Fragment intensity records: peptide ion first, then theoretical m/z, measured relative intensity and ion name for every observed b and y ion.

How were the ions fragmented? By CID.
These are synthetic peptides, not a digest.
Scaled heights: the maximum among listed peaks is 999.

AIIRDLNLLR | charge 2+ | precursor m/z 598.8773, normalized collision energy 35
175.12 130 y1+
185.13 30 b2+
285.17 30 b5++
288.20 60 y2+
298.21 30 b3+
398.74 60 b7++
401.29 100 y3+
450.27 30 y7++
454.31 180 b4+
455.28 120 b8++
506.82 190 y8++
511.82 110 b9++
515.33 120 y4+
563.36 90 y9++
569.34 999 b5+
628.41 919 y5+
682.42 60 b6+
743.44 490 y6+
796.47 270 b7+
899.54 20 y7+
909.55 400 b8+
1022.64 769 b9+

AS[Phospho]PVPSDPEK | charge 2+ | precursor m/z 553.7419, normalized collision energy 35
239.04 40 b2+
373.21 240 y3+
435.16 629 b4+
488.24 50 y4+
518.22 20 y9++
532.22 20 b5+
575.27 20 y5+
672.32 999 y6+
734.28 270 b7+
771.39 20 y7+
831.33 10 b8+
868.44 140 y8+
960.37 90 b9+

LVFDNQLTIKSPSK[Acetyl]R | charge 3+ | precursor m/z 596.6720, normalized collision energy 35
213.16 40 b2+
479.79 20 y8++
529.31 20 y4+
616.34 10 y5+
657.38 30 y11++
714.89 50 y12++
788.43 999 y13++
837.96 30 y14++

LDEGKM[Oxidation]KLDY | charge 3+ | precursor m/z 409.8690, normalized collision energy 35
182.08 80 y1+
229.12 90 b2+
297.11 20 y2+
358.16 10 b3+
435.72 70 y7++
466.25 20 b8++
500.24 300 y8++
523.76 180 b9++
557.76 999 y9++
685.32 10 y5+

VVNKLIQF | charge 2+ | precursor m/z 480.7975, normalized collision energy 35
166.09 250 y1+
199.14 300 b2+
294.14 325 y2+
313.19 50 b3+
334.23 599 b6++
381.73 25 y6++
398.26 475 b7++
407.23 100 y3+
431.26 25 y7++
441.28 75 b4+
520.31 50 y4+
554.37 100 b5+
648.41 75 y5+
667.45 649 b6+
762.45 999 y6+
795.51 674 b7+
861.52 50 y7+

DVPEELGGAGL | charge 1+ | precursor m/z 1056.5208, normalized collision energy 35
487.29 40 y6+
570.24 20 b5+
616.33 30 y7+
683.32 100 b6+
740.35 60 b7+
797.37 110 b8+
842.43 999 y9+
868.40 769 b9+
925.43 280 b10+
941.49 150 y10+

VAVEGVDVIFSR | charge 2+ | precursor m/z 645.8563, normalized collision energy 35
262.15 100 y2+
270.18 110 b3+
399.22 220 b4+
409.22 500 y3+
456.25 140 b5+
511.27 40 y9++
522.30 380 y4+
555.31 270 b6+
560.80 819 y10++
596.32 70 y11++
621.37 170 y5+
670.34 130 b7+
736.40 699 y6+
769.41 220 b8+
835.47 230 y7+
882.49 300 b9+
892.49 999 y8+
1021.53 579 y9+
1029.56 110 b10+
1116.59 30 b11+
1120.60 170 y10+
1191.64 20 y11+

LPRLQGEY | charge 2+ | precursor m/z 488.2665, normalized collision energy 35
182.08 450 y1+
211.14 30 b2+
311.12 50 y2+
333.21 30 b6++
367.25 100 b3+
368.15 120 y3+
397.73 659 b7++
431.72 370 y7++
480.33 589 b4+
496.20 30 y4+
608.39 509 b5+
609.29 230 y5+
665.41 230 b6+
765.39 110 y6+
794.45 999 b7+
862.44 150 y7+

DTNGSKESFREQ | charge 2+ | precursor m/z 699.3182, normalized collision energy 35
217.08 25 b2+
276.12 12 y2+
388.15 37 b4+
398.19 25 y6++
432.22 123 y3+
462.23 37 y7++
475.18 62 b5+
483.71 25 b9++
505.75 25 y8++
534.26 173 y9++
561.76 136 b10++
579.29 160 y4+
591.28 419 y10++
603.27 74 b6+
626.28 456 b11++
641.80 999 y11++
666.32 691 y5+
732.32 148 b7+
795.36 629 y6+
819.35 25 b8+
923.46 271 y7+
966.42 37 b9+
1010.49 123 y8+
1067.51 160 y9+
1122.52 62 b10+
1181.55 37 y10+
1251.56 49 b11+

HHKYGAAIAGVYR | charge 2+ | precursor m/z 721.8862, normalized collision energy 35
275.13 539 b2+
338.18 666 y2+
375.22 16 y7++
403.22 48 b3+
437.25 32 y3+
475.25 32 b9++
494.27 48 y4+
520.78 32 y10++
553.30 32 b11++
565.31 63 y5+
566.28 63 b4+
584.83 111 y11++
623.30 48 b5+
653.36 951 y12++
678.39 285 y6+
694.34 365 b6+
749.43 95 y7+
765.38 48 b7+
820.47 95 y8+
877.49 301 y9+
878.46 159 b8+
949.50 48 b9+
1040.55 714 y10+
1105.59 32 b11+
1168.65 999 y11+
1305.71 32 y12+

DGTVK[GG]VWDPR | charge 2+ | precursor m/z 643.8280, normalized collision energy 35
272.17 999 y2+
274.10 20 b3+
373.17 20 b4+
387.20 80 y3+
457.75 30 y6++
507.28 30 y7++
508.25 20 b8++
557.80 50 y8++
573.28 150 y4+
586.31 220 y9++
615.31 330 b5+
672.35 140 y5+
714.38 130 b6+
900.46 200 b7+
914.48 130 y6+
1015.48 989 b8+

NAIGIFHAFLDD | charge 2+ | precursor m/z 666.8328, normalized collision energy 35
249.07 104 y2+
299.17 143 b3+
356.19 104 b4+
359.16 26 y6++
362.16 104 y3+
377.21 26 b7++
412.72 13 b8++
469.28 78 b5+
486.26 52 b9++
489.24 26 y8++
509.22 130 y4+
517.75 78 y9++
542.80 195 b10++
574.29 208 y10++
580.26 402 y5+
600.31 999 b11++
609.81 350 y11++
616.35 195 b6+
717.32 91 y6+
753.40 65 b7+
824.44 104 b8+
864.39 169 y7+
971.51 441 b9+
977.47 91 y8+
1034.49 454 y9+
1084.59 389 b10+
1147.58 130 y10+
1218.62 13 y11+